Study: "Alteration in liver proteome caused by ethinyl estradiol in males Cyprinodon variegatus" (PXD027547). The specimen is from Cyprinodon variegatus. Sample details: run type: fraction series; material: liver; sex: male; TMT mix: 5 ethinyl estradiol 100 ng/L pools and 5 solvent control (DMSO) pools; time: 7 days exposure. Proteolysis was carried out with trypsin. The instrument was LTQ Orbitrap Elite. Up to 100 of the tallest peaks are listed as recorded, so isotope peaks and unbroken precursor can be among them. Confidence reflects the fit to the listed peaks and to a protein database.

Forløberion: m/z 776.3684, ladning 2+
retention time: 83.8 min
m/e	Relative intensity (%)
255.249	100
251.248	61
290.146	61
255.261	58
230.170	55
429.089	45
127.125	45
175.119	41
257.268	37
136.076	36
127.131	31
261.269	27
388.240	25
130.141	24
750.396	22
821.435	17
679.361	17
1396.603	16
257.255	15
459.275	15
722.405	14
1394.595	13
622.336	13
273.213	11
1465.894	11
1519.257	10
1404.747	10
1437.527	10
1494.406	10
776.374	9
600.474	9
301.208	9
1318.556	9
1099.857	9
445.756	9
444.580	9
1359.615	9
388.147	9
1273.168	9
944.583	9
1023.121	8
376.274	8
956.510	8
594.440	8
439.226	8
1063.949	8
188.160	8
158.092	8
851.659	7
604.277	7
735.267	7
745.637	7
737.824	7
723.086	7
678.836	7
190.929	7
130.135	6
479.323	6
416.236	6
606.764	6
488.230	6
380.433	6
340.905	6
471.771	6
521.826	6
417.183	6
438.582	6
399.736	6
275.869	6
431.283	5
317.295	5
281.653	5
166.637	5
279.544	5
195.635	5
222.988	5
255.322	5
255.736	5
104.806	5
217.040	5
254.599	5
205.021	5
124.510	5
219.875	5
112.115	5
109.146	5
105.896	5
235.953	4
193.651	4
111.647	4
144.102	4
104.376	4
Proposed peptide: [TMT6plex]-ASAYGAAYYDDR
Match probability: 99%
Molecular formula: C66[13C]4H99N16[15N]O23 | Calculated monoisotopic mass: 1550.7204 Da | Mass error: +1.2 ppm | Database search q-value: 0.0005 | Protein match: RNA binding motif protein 4.1 (A0A3Q2EG00) | Organism: Cyprinodon variegatus | Precursor neutral mass: 1550.722 Da
Ions assigned: {"175.119": "y_1+", "290.146": "y_2+", "301.208": "b_1+", "388.240": "b_2+", "459.275": "b_3+", "622.336": "b_4+", "679.361": "b_5+", "750.396": "b_6+", "821.435": "b_7+", "158.092": "y_1-NH3+", "388.147": "y_3-NH3+", "1359.615": "b_11-H2O+", "273.213": "a_1+", "431.283": "a_3+", "722.405": "a_6+", "136.076": "immonium Y", "230.170": "cleaved tag", "127.125": "reporter", "127.131": "reporter", "130.135": "reporter", "130.141": "reporter"}